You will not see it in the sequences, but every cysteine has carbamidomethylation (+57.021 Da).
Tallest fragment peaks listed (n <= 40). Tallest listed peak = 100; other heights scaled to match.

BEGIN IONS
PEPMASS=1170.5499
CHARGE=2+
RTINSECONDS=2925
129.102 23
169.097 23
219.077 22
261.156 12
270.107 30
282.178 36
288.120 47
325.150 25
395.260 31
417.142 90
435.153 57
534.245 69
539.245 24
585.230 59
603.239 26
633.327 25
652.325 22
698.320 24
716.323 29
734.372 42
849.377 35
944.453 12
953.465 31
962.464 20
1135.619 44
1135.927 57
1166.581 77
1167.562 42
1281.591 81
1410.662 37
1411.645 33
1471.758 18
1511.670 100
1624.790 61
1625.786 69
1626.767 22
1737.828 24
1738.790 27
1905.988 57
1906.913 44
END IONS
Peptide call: ESAM(+15.99)PALLTEN(+0.98)GFIDTVSDANK
P(correct): 95%
PTMs: oxidation on M4 and deamidation on N11
Chemical formula: C99H158N24O39S
Matched intensity: 73%
Backbone bonds with an ion: 13 of 21
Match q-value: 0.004
From protein: Sporulation-specific N-acetylmuramoyl-L-alanine amidase (cwlC, Q06320)
Location: 132-153
Protein's organism: Bacillus subtilis
Residues the ladder does not order: E1-A3, P5-A6, G12-F13, I14-D15, S18-A20, N21-K22
Matched peaks: 261.156 = y2, 534.245 = y5, 633.327 = y6, 734.372 = y7, 962.464 = y9, 1166.581 = y11, 1281.591 = y12, 1410.662 = y13, 1511.670 = y14, 1624.790 = y15, 1737.828 = y16, 953.465 = y18(2+), 288.120 = b3, 435.153 = b4, 603.239 = b6, 716.323 = b7, 129.102 = y1-18, 944.453 = y9-18, 270.107 = b3-18, 417.142 = b4-18, 539.245 = b6-64, 585.230 = b6-18, 652.325 = b7-64, 698.320 = b7-18, 169.097 = internal PA, 219.077 = internal AM(+15.99), 282.178 = internal PAL, 1625.786 = y15+i

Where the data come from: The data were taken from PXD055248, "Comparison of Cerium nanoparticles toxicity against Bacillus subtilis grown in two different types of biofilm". The sample analysed here came from Bacillus subtilis. Experimental condition: strain: NCIB3610. enzyme=trypsin. MS instrument: Q Exactive.